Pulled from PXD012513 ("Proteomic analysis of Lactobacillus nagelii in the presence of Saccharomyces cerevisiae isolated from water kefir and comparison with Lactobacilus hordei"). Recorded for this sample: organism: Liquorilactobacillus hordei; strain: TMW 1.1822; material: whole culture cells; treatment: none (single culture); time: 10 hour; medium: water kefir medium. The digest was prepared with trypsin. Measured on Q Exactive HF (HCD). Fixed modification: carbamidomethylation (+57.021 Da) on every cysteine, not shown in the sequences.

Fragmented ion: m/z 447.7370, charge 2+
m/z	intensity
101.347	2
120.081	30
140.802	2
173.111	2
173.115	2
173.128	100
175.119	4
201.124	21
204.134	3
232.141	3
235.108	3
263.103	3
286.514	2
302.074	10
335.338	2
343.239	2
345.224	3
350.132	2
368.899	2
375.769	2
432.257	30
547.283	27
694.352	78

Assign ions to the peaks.
ion	m/z
y1+	175.119
y2+	232.141
y3+	345.224
y4+	432.257
y5+	547.283
y6+	694.352
b2+	201.124
a2+	173.128
int FD-CO	235.108
int FD	263.103
int FDS	350.132
F immonium	120.081

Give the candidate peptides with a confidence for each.
SLFDSLGR [almost certain]